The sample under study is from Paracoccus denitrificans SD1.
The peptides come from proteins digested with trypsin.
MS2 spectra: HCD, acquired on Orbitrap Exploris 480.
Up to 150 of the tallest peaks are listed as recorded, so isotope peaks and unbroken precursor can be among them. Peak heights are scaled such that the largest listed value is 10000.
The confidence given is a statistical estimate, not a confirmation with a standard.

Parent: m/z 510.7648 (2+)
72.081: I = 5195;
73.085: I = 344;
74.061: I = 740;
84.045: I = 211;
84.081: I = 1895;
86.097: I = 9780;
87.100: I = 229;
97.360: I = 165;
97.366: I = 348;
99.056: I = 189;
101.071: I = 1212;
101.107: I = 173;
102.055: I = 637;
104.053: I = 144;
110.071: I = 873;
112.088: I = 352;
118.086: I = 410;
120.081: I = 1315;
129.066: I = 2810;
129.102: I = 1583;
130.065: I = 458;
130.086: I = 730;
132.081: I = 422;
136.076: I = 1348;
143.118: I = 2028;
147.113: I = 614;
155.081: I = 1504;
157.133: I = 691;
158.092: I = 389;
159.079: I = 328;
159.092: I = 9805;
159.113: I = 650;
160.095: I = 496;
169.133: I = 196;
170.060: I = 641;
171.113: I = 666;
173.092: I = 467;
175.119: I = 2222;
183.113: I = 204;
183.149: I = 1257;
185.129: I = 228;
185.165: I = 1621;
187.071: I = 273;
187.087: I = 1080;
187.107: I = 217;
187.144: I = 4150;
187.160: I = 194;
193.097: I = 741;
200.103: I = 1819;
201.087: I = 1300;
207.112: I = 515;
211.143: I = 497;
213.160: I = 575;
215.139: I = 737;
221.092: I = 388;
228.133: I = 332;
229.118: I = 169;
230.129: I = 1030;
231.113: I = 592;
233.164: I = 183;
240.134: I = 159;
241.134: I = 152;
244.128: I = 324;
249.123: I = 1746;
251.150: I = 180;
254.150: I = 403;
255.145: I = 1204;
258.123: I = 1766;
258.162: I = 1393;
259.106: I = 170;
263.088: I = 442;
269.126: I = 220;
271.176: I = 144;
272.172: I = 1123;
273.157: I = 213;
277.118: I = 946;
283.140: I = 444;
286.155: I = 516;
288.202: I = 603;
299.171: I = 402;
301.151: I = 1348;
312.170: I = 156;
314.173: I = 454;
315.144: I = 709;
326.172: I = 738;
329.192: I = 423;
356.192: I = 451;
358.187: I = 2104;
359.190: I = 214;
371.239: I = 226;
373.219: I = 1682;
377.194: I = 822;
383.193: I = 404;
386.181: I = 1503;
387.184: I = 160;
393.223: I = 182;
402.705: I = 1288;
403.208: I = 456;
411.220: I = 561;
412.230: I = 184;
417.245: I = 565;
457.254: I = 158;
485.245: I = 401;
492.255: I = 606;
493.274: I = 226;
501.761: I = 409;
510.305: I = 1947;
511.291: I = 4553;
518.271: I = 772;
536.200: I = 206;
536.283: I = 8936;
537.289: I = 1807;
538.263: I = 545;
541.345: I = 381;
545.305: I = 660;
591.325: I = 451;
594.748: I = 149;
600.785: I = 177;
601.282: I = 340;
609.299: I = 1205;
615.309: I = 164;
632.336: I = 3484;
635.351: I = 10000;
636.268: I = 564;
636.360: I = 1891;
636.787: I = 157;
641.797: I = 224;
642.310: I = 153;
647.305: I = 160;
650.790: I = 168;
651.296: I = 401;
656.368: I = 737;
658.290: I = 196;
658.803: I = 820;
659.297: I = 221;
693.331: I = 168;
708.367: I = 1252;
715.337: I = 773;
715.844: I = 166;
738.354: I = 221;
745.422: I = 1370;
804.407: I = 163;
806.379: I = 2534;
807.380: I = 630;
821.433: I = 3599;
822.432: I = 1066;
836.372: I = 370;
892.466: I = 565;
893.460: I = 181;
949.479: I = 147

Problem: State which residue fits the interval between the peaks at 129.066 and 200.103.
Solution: It works out to 71.037, which fits alanine (A) (residue mass 71.037).

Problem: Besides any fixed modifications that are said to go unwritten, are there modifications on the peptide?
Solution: No.

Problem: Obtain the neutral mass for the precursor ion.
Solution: Using (m/z − 1.00728) × 2, the mass is 1019.515 Da.

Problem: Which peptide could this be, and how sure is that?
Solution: AGAWVYTPR, 99%

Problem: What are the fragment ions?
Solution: 72.08 = V immonium, 73.09 = V immonium M+1, 74.06 = T immonium, 101.07 = a2, 112.09 = R-NH3 immonium, 129.07 = b2, 136.08 = Y immonium, 158.09 = y1-NH3, 159.09 = W immonium, 160.10 = W immonium M+1, 175.12 = y1, 200.10 = b3, 230.13 = internal AW-CO, 255.15 = y2-NH3, 258.12 = internal AW, 258.16 = internal WV-CO, 272.17 = y2, 286.16 = internal WV, 315.14 = internal GAW, 356.19 = y3-NH3, 358.19 = a4, 359.19 = a4 M+1, 373.22 = y3, 386.18 = b4, 387.18 = b4 M+1, 402.71 = y6-NH3^2, 403.21 = y6-NH3^2 M+1, 411.22 = y6^2, 457.25 = a5, 485.25 = b5, 501.76 = prec-H2O^2, 518.27 = y4-H2O, 536.28 = y4, 537.29 = y4 M+1, 635.35 = y5, 636.36 = y5 M+1, 804.41 = y6-NH3, 821.43 = y6, 822.43 = y6 M+1, 892.47 = y7
Likely interfering peptide: EFISQELR, 2+, precursor 511.27. Ions: 277.12 = b2, 288.20 = y2, 417.25 = y3, 545.31 = y4, 632.34 = y5, 745.42 = y6